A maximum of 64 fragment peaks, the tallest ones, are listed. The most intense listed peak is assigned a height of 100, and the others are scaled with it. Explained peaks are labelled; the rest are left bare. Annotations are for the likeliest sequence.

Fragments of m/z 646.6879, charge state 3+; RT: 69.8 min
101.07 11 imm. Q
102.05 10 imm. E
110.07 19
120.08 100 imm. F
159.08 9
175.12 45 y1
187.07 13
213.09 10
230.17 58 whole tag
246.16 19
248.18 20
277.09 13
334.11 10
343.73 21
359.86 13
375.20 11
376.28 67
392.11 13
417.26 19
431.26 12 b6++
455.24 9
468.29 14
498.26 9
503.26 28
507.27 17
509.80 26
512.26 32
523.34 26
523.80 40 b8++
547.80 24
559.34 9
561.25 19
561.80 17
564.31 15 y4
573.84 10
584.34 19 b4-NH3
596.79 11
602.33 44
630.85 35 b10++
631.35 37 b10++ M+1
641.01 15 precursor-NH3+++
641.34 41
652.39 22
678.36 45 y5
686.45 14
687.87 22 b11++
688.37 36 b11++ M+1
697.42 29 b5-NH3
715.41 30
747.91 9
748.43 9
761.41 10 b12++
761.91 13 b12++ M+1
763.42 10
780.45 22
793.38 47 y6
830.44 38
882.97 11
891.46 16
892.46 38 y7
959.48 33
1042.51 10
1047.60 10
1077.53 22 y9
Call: [+229.1629]-RTGGLFGQVDNFLER
Reliability: almost certain, 99%
Modifications: a TMT 6/10/11-plex tag on the N-terminus
Calculated monoisotopic mass: 1937.0322 Da
Precursor mass error: +5.0 ppm
Explained intensity: 44%
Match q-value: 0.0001
Source protein: Voltage-dependent L-type calcium channel subunit alpha-1S (Cacna1s, Q02789)
Location: 1600-1614
Organism: Mus musculus
Precursor neutral mass: 1937.042 Da

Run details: Species: Mus musculus. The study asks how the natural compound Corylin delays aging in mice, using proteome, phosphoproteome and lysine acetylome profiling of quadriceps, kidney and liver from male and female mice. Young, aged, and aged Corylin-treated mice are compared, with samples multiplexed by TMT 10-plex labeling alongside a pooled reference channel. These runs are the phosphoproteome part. Recorded for this sample: strain: C57BL/6J; material: quadriceps muscle; extract: TiO2 phosphopeptide enrichment (acetyl-lysine flow-through); sex: male; mixed groups: young, aged, aged + Corylin, pooled reference. Proteolytic enzyme: trypsin. The experiment used Orbitrap Fusion Lumos as its mass spectrometer.